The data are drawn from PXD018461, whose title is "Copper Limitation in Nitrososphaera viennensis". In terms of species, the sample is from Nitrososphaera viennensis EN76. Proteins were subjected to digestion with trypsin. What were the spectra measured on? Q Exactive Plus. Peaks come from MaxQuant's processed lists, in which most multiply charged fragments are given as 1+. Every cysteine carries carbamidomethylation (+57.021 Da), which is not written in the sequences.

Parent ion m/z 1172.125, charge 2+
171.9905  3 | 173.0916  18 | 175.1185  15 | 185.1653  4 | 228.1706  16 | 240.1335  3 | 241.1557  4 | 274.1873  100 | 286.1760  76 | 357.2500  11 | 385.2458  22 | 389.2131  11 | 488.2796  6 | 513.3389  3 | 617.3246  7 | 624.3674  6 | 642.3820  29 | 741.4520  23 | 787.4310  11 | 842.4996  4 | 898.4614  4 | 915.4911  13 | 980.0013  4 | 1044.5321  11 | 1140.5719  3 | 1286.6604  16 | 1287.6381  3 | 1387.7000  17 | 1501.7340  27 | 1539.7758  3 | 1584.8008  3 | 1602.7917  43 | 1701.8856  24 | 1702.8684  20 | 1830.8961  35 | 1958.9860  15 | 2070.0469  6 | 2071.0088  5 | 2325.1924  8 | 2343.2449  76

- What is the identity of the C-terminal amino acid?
  R, arginine.

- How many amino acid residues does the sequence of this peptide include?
  It has 21 residues.

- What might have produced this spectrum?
  TALVKEVTNTLEEQGLEVDVR 99%

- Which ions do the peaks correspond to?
  173.0916 [b2]; 175.1185 [y1]; 228.1706 [internal VK]; 274.1873 [y2]; 286.1760 [b3]; 357.2500 [a4]; 385.2458 [b4]; 389.2131 [y3]; 488.2796 [y4]; 513.3389 [b5]; 617.3246 [y5]; 624.3674 [b6-H2O]; 642.3820 [b6]; 741.4520 [b7]; 787.4310 [y7]; 842.4996 [b8]; 898.4614 [y8-NH3]; 915.4911 [y8]; 980.0013 [y17^2]; 1044.5321 [y9]; 1286.6604 [y11]; 1387.7000 [y12]; 1501.7340 [y13]; 1539.7758 [b14-NH3]; 1584.8008 [y14-H2O]; 1602.7917 [y14]; 1701.8856 [y15]; 1830.8961 [y16]; 1958.9860 [y17]; 2070.0469 [b19]; 2343.2449 [prec]

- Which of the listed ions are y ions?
  y1, y2, y3, y4, y5, y7, y8, y9, y11, y12, y13, y14, y15, y16 and y17.